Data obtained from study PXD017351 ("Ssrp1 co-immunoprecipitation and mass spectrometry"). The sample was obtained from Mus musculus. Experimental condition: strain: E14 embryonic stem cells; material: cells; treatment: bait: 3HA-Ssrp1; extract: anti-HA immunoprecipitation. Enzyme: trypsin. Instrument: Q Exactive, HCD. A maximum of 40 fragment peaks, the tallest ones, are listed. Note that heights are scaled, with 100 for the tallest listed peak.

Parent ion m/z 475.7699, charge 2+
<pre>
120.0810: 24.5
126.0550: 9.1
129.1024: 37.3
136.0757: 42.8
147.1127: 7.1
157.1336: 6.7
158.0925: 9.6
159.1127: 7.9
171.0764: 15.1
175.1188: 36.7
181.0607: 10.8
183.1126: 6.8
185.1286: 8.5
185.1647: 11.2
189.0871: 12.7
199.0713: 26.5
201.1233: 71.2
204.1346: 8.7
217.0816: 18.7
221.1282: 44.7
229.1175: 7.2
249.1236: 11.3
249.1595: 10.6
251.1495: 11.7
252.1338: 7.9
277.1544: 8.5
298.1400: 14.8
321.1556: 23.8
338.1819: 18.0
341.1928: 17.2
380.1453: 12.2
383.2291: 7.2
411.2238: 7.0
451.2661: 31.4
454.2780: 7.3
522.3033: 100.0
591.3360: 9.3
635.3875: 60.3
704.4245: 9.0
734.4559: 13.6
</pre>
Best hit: ESVIALYR 99%
Formula: C43H71N11O13 | Theoretical neutral mass: 949.5233 Da | Precursor error: +2.1 ppm | Order taken from the database: E1-S2
Annotation:
136.0757 immonium Y
157.1336 IA-CO internal
158.0925 y1-NH3
175.1188 y1
185.1286 IA internal
189.0871 a2
199.0713 b2-H2O
217.0816 b2
249.1595 LY-CO internal
277.1544 LY internal
298.1400 b3-H2O
321.1556 y2-NH3
338.1819 y2
411.2238 b4-H2O
451.2661 y3
522.3033 y4
635.3875 y5
734.4559 y6